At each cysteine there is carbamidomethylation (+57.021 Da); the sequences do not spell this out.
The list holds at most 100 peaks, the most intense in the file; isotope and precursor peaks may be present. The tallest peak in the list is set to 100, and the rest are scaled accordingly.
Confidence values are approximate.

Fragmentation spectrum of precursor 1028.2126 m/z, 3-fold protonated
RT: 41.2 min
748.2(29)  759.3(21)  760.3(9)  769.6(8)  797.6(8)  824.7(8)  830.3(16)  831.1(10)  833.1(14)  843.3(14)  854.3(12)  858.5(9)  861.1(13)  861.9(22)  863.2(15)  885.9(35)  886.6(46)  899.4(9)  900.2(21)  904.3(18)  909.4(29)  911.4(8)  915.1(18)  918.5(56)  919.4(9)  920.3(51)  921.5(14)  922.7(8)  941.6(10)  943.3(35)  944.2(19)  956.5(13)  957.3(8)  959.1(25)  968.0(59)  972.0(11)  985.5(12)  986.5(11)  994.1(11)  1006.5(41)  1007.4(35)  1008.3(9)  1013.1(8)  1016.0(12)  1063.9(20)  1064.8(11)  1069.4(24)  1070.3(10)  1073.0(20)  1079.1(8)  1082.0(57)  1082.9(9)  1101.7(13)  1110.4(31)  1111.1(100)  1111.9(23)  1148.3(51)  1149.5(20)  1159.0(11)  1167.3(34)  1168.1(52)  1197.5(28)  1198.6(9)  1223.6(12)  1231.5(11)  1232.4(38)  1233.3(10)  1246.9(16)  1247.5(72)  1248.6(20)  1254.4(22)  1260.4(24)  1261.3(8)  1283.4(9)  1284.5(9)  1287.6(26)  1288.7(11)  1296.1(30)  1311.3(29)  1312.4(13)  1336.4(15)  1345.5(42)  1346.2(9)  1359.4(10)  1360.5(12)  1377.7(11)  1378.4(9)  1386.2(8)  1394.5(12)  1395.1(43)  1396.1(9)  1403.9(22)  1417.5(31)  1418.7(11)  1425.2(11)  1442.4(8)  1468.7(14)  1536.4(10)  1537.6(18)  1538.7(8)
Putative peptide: KFPTTGPQVLQGPGEGAGIVDIGDGQAVVFK
Assignment confidence: high, 99%
Other candidates: none close
Elemental formula: C139H220N36O43
Matched intensity: 44%
Bond coverage: 15 of 30
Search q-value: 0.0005
Protein: Phosphoribosylformylglycinamidine synthase subunit PurL (purL, A0A2T5IIH5)
Neutral mass: 3081.616 Da
Order not fixed by the main ion series: K1-V9, P13-E15, D21-I22, G25-V28, F30-K31
Peaks accounted for: 748.2 (y7), 769.6 (b15++), 797.6 (b16++), 861.9 (b18++), 863.2 (y8), 915.1 (y19++), 918.5 (b19++), 920.3 (y9), 943.3 (y20++), 968.0 (b20++), 1063.9 (y22++), 1069.4 (b10), 1070.3 (b10 13C), 1082.0 (b22++), 1110.4 (b23++), 1148.3 (y11), 1149.5 (y11 13C), 1168.1 (b24++), 1197.5 (b11), 1198.6 (b11 13C), 1247.5 (y12), 1248.6 (y12 13C), 1296.1 (b27++ or y27-H2O++), 1345.5 (b28++), 1360.5 (y13), 1395.1 (b29++), 1417.5 (y14), 1418.7 (y14 13C), 1468.7 (b30++ or y30-H2O++), 1537.6 (b15), 1538.7 (b15 13C)

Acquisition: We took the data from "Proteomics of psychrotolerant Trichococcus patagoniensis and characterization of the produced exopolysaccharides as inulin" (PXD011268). The sample was taken from Trichococcus patagoniensis. Experimental condition: strain: DSM 18806T; material: cells; treatment: growth at 30 °C; extract: French press lysate, in-gel tryptic digest; fraction: gel slice a. Digested with trypsin. Spectra were acquired by CID fragmentation; the instrument was LTQ Orbitrap. The fragment scans are low resolution (about ±0.5 m/z).